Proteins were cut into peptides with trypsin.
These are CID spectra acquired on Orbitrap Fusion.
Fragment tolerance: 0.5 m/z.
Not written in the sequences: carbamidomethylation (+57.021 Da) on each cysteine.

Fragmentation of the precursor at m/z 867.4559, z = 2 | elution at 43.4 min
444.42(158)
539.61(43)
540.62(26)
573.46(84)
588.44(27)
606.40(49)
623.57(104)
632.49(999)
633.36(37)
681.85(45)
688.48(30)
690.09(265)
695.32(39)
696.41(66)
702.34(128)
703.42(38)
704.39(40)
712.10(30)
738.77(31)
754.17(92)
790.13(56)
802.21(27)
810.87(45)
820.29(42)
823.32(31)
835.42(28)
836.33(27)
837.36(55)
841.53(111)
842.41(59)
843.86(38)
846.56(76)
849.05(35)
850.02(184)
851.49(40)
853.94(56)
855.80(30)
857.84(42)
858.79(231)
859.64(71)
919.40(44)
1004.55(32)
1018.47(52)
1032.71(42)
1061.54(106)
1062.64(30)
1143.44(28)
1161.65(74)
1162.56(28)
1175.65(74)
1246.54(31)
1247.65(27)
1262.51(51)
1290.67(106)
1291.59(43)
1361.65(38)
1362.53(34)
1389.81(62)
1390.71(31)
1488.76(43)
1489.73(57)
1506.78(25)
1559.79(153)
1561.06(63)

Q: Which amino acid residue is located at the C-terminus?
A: The residue is arginine (R).

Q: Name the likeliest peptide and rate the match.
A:
- ILEDANGYREEVVAR (high, 99%)

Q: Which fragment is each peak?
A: y4 444.42; y5 573.46; y6 702.34; y11^2 632.49; y12^2 690.09; b9 1032.71; b10 1161.65; b11 1290.67; b12 1389.81; b13 1488.76; b14 1559.79; y7-NH3 841.53; y9-NH3 1061.54; y10-NH3 1175.65; y11-H2O^2 623.57; y13-H2O 1489.73; b7-NH3 696.41; parent-H2O^2 858.79; y6+i 703.42; y7-NH3+i 842.41; y9-NH3+i 1062.64; b10+i 1162.56; b11+i 1291.59; b12+i 1390.71

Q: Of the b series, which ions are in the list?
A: b9, b10, b11, b12, b13 and b14.

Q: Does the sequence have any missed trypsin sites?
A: Yes, 1: after R9.

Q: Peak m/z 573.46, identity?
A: The peak at m/z 573.46 comes from y5, that is, the last 5 residues (EVVAR), charge 1+.